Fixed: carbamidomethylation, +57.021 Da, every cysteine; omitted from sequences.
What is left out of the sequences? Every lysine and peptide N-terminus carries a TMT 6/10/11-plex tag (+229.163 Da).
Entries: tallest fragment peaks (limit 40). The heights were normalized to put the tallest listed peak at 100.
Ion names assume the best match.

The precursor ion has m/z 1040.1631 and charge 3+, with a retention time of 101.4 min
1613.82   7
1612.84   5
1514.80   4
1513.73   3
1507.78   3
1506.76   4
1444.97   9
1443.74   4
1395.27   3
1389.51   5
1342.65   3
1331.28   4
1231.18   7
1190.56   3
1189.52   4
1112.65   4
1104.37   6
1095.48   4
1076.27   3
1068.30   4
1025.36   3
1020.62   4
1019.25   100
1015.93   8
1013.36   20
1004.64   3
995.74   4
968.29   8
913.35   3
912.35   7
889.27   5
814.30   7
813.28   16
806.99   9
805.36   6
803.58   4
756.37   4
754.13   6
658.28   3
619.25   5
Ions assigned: 619.25 is y6, 658.28 is b3, 754.13 is y14++, 756.37 is y7, 803.58 is y15++, 805.36 is b4, 806.99 is b12++, 813.28 is y8, 814.30 is y8 iso1, 912.35 is y9, 913.35 is y9 iso1, 968.29 is b5, 1013.36 is b16-H2O++, 1025.36 is b6, 1076.27 is y21++, 1112.65 is b7, 1189.52 is y11, 1190.56 is y11 iso1, 1231.18 is y23++, 1342.65 is b9, 1506.76 is y14, 1507.78 is y14 iso1, 1513.73 is b11, 1514.80 is b11 iso1, 1612.84 is b12
Potential peptides:
1. IWEFYGSTEGNVGLM(+15.99)NYVGHCGAVGR - very strong
Chemical formula: C135[13C]4H205N36[15N]O41S2
Precursor error: +1.1 ppm
Matched intensity: 46%
Bonds covered: 13 of 25
Taxon: Mus musculus
Residues the ladder does not order: I1-E3, T8-E9, G10-N11, G13-M15, N16-Y17, C21-R26

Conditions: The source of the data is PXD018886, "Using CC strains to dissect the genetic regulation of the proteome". The sample comes from Mus musculus. Digestion protease: trypsin. Fragment spectra were generated by CID and measured on Orbitrap Fusion Lumos. Fragments were measured at unit resolution, so match them within 0.5 m/z.